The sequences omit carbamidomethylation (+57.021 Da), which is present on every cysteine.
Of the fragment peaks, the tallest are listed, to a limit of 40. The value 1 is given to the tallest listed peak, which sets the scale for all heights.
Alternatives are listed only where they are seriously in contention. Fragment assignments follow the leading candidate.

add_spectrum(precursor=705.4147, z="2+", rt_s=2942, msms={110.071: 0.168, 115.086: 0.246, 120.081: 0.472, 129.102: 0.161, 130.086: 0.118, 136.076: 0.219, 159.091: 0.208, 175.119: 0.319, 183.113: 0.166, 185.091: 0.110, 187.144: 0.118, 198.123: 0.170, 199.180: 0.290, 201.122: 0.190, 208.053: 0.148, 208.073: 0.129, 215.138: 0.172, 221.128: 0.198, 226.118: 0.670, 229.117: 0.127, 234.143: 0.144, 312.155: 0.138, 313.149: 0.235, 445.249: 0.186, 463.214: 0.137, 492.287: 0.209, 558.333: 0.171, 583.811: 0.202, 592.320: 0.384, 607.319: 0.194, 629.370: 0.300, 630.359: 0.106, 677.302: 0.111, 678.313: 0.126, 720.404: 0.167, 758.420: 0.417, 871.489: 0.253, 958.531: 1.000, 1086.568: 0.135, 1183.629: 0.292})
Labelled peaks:
175.119,y1 +R
445.249,y4 +AQA
558.333,y5 +L
629.370,y6 +A
758.420,y7 +E
871.489,y8 +L
958.531,y9 +S
1183.629,y11 +PQ
592.320,y11^2+
583.811,y11-NH3^2+
199.180,a2
183.113,SL-H2O internal
198.123,PQ-CO internal
201.122,SL internal
226.118,PQ internal
313.149,PQS internal
Proposed peptides:
1) ILPQSLEALAQAR: 90%
Modifications: none
Theoretical neutral mass: 1408.8038 Da
Precursor error: +7.8 ppm
Neutral mass: 1408.815 Da
Residues the ladder does not order: P3-Q4, A10-A12

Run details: Proteins were proteolysed with trypsin. Measured on Q Exactive (HCD).